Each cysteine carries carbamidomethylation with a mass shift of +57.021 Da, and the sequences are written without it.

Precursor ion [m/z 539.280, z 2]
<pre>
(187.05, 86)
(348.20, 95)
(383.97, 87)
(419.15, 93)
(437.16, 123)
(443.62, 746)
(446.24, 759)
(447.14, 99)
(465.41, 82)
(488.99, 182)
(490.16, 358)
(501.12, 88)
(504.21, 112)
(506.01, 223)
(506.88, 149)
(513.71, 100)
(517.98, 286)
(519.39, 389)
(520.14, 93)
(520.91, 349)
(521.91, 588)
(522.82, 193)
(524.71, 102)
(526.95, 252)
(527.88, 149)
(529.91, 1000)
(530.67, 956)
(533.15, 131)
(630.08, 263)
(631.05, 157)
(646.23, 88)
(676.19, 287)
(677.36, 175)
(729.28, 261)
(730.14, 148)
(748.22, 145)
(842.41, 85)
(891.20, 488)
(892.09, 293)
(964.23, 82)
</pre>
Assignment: SVSQSVESVR - fairly high
Intensity explained: 34%; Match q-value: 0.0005; Protein: Aminopeptidase (KP509_09G084800, A0A8T2U8N0); Precursor neutral mass: 1076.545 Da
What each peak is: 529.91: prec-H2O++; 446.24: y8++; 891.20: y8+; 490.16: y4+; 892.09: y8+ iso1; 676.19: y6+; 488.99: b5+; 383.97: b4-H2O+; 187.05: b2+

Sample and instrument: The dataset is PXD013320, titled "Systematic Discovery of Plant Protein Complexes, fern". The sample was taken from Ceratopteris richardii. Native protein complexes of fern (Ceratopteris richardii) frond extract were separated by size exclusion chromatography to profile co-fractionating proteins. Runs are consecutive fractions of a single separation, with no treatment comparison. Experimental condition: run type: fraction series; material: frond extract; extract: native extract, size exclusion chromatography. The enzyme used for digestion was trypsin. Spectrometer: Orbitrap Fusion. Fragments were measured at unit resolution, so match them within 0.5 m/z.